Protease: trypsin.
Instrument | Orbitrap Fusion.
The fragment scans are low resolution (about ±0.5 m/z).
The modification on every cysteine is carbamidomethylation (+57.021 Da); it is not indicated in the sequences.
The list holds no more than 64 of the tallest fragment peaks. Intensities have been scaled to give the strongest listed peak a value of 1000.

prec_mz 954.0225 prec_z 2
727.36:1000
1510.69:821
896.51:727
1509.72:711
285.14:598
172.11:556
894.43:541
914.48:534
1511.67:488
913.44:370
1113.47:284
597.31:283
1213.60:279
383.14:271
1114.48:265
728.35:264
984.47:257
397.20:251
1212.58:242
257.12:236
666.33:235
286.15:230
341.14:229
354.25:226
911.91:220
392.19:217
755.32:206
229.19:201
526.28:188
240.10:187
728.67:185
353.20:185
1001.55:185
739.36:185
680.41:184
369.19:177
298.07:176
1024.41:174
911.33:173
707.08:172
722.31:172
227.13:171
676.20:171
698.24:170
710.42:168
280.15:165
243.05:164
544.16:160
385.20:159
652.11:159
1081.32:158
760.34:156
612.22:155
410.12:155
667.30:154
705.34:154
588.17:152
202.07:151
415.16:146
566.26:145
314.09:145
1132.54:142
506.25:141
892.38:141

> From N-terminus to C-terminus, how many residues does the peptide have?
The peptide is 18 residues long.

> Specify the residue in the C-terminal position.
That is arginine (R).

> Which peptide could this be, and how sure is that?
{"GNLLPSLVEAWPTASPVR": 0.99}

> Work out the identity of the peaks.
y7 727.36 | y14+i 1510.69 | y14 1509.72 | b3 285.14 | b2 172.11 | y8 913.44 | y10 1113.47 | y7+i 728.35 | y9 984.47 | y11 1212.58 | a3 or y2-NH3 257.12 | y3-NH3 354.25 | y14²⁺ 755.32 | y3-H2O 353.20 | y13²⁺ 707.08 | y7-NH3 710.42

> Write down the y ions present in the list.
y7, y8, y9, y10, y11, y13 and y14.

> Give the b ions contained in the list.
b2 and b3.